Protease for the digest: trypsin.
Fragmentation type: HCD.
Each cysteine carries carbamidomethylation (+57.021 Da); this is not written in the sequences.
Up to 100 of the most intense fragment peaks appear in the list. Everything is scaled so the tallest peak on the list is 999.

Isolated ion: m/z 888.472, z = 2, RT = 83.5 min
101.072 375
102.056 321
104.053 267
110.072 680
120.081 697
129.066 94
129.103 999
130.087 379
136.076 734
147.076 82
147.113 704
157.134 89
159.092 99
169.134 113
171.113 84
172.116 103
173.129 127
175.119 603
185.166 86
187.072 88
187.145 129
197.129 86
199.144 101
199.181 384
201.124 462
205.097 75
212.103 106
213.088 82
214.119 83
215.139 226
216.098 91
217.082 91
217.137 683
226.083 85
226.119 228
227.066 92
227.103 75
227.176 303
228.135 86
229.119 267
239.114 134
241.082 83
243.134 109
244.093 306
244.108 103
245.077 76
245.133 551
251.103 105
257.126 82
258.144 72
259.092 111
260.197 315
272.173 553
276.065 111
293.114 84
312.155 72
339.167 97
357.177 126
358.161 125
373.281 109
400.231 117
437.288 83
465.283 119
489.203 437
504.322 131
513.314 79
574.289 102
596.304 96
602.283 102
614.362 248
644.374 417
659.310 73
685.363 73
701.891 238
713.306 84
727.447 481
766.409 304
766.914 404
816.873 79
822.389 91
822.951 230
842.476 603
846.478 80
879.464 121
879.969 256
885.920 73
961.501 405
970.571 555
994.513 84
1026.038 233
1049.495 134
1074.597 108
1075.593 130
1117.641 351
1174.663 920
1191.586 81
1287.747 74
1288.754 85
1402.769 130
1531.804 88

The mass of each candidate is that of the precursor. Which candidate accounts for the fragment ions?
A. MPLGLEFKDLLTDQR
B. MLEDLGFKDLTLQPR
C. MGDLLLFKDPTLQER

B. Matched b and y fragment ions: 2 for A, 22 for B and 2 for C.

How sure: firm
Assigned peaks:
immonium Q	101.07
immonium E	102.06
immonium M	104.05
immonium F	120.08
LG internal	171.11
y1	175.12
LT-CO internal	187.15
LT-H2O internal	197.13
DL-CO internal	201.12
GF internal	205.10
LT internal	215.14
ED-CO internal	217.08
a2	217.14
QP internal	226.12
ED-H2O internal	227.07
DL internal	229.12
LE internal	243.13
ED internal	245.08
b2	245.13
y2	272.17
LED internal	358.16
y3	400.23
b4	489.20
y4	513.31
a5	574.29
b5	602.28
y5	614.36
y11++	644.37
b6	659.31
y12++	701.89
y6	727.45
y13++	766.41
y13++ 13C	766.91
y14++	822.95
y7	842.48
precursor-H2O++	879.46
precursor-NH3++	879.97
y8	970.57
b9	1049.50
y9	1117.64
y10	1174.66
y11	1287.75
y11 13C	1288.75
y12	1402.77
y13	1531.80